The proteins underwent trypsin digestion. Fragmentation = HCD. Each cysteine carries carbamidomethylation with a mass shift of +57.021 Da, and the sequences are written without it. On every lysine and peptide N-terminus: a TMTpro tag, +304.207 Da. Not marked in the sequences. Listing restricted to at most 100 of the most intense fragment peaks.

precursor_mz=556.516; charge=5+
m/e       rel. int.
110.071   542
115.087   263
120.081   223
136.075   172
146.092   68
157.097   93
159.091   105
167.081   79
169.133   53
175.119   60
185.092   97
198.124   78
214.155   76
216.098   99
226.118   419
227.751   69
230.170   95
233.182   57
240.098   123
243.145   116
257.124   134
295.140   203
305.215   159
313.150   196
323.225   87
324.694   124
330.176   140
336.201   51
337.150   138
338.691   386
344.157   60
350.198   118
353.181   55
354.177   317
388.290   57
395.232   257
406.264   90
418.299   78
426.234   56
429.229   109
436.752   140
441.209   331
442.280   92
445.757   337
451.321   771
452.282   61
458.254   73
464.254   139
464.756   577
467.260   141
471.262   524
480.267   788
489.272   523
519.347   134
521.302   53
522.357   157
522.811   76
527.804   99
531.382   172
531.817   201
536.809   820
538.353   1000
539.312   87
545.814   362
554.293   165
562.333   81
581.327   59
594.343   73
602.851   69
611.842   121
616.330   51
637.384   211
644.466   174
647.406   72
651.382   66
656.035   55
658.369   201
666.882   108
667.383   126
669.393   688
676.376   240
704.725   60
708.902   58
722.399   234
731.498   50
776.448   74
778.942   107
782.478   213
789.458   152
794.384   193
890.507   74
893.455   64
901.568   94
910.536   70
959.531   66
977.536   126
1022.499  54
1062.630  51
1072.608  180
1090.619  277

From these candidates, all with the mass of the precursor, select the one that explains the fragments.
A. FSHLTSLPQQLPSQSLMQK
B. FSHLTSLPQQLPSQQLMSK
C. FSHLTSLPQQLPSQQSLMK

The answer is B, FSHLTSLPQQLPSQQLMSK.

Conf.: 0.99
Fragment matches: 110.07 (imm(H)); 120.08 (imm(F)); 157.10 (internal-PS-CO); 167.08 (internal-PS-H2O); 185.09 (internal-PS); 198.12 (internal-PQ-CO); 216.10 (internal-SQ); 226.12 (internal-PQ); 257.12 (internal-QQ); 295.14 (internal-PSQ-H2O); 305.22 (tag ion); 313.15 (internal-PSQ); 338.69 (b3^2); 344.16 (internal-SQQ); 354.18 (internal-PQQ); 395.23 (b4^2); 426.23 (internal-SLPQ); 436.75 (b5-H2O^2); 441.21 (internal-PSQQ); 445.76 (b5^2); 451.32 (y1); 452.28 (b1); 467.26 (internal-LPQQ); 480.27 (b6-H2O^2); 489.27 (b6^2); 521.30 (b2-H2O); 536.81 (b7-H2O^2); 538.35 (y2); 539.31 (b2); 545.81 (b7^2); 554.29 (internal-PSQQL); 594.34 (b8^2); 611.84 (y8^2); 651.38 (y3-H2O); 658.37 (b9^2); 669.39 (y3); 676.38 (b3); 722.40 (b10^2); 778.94 (b11^2); 782.48 (y4); 789.46 (b4); 890.51 (b5); 910.54 (y5); 959.53 (b6-H2O); 977.54 (b6); 1062.63 (a7); 1072.61 (b7-H2O); 1090.62 (b7)